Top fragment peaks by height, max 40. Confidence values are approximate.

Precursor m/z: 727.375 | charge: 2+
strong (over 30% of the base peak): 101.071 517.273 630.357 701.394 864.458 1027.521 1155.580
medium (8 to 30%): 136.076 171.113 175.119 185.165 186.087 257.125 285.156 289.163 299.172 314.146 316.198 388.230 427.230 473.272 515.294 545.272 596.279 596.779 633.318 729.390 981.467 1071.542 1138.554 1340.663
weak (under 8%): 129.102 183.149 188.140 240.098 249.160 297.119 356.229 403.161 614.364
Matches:
  LGQQYYALEVNR: almost certain, 99%
Monoisotopic mass: 1452.7361 Da; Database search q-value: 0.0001; From protein: histidine kinase (sll0043, Q55443); Organism: Synechocystis sp.; Observed mass: 1452.735 Da; Stretches of unproven order: none
Ions assigned: imm(Q) 101.071, imm(Y) 136.076, b2 171.113, y1 175.119, internal GQ 186.087, internal QQ 257.125, y2 289.163, b3 299.172, internal GQQ 314.146, y3 388.230, b4 427.230, y4 517.273, y5 630.357, y10-H2O++ 633.318, y6 701.394, y7 864.458, y8 1027.521, y9-NH3 1138.554, y9 1155.580, y11 1340.663
Apparently also in the isolation window: AGVGVDNIDVPAATR (2+, m/z 727.88): b4 285.156, y5 515.294, y6 614.364, y7 729.390, y10 1071.542

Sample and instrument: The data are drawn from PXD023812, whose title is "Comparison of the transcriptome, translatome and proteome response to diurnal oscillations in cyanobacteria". The biological source of the sample is Synechocystis sp. PCC 6803 substr. GT-I. Experimental condition: strain: PCC 6803 substrain GT-I; material: cells; medium: BG-11; setting: turbidostat photobioreactor, artificial day-night light regime, 7% CO2. The protease here was trypsin. MS/MS on Q Exactive HF, fragmentation by HCD.